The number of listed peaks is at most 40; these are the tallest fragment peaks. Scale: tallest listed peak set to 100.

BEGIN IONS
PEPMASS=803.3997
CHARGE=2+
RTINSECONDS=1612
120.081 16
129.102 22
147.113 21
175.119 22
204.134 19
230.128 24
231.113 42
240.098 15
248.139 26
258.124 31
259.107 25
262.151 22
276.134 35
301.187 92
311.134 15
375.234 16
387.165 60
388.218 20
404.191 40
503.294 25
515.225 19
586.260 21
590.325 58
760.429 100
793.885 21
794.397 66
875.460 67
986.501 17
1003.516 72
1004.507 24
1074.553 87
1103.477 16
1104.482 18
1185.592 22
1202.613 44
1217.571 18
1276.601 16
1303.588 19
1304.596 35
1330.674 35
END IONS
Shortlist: {"QFQQAQDGLSGALSR": "99%"}
PTMs: none
Elemental formula: C67H108N22O24
Share of listed intensity explained: 67%
Observed mass: 1604.785 Da
Labelled peaks:
y8: 760.429
y11: 1074.553
y10: 1003.516
y9: 875.460
prec-18(2+): 794.397
b3-17: 387.165
y6: 590.325
y12: 1202.613
b3: 404.191
y13: 1330.674
b2: 276.134
b2-18: 258.124
a2: 248.139
b2-17: 259.107
y5: 503.294
y2: 262.151
y12-17: 1185.592
y1: 175.119
b5-17: 586.260
b4-17: 515.225
y3: 375.234
immonium F: 120.081

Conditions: The peptides come from proteins digested with trypsin. The data come from Q Exactive.